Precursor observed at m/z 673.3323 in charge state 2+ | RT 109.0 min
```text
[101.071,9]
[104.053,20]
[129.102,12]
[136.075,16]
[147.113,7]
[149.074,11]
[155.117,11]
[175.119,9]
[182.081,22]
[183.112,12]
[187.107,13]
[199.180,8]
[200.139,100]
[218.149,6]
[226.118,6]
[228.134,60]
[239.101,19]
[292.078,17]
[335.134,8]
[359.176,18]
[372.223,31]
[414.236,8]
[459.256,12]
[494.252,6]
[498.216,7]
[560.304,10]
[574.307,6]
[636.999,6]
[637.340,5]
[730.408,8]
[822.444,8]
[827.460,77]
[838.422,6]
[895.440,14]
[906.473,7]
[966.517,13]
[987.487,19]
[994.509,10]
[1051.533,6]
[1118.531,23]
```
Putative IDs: {"NIMC[Carbamidomethyl]PGLTSPGAK": "99%"}
Modifications: carbamidomethylation on C4 | Formula: C56H96N16O18S2 | Theoretical neutral mass: 1344.6530 Da | Precursor error: -2.2 ppm | Intensity explained: 66% | Backbone bonds with an ion: 9 of 12 | Order not shown by the fragments: N1-I2, G6-L7, P10-G11
Peaks accounted for: 147.11: y1; 218.15: y2; 372.22: y4; 459.26: y5; 560.30: y6; 730.41: y8; 827.46: y9; 414.24: y9^2; 987.49: y10; 494.25: y10^2; 1118.53: y11; 228.13: b2; 359.18: b3; 129.10: y1-18; 200.14: a2; 226.12: int. PGA; 292.08: int. MC[Carbamidomethyl]; 104.05: imm(M)

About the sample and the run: Material from Homo sapiens was analysed. The sample: strain: K562; treatment: none (nuclear proteome); extract: nuclear extract, FASP digest; method: label-free, SAX fractionation; fraction: SAX pH 11. The peptide ions were fragmented by HCD.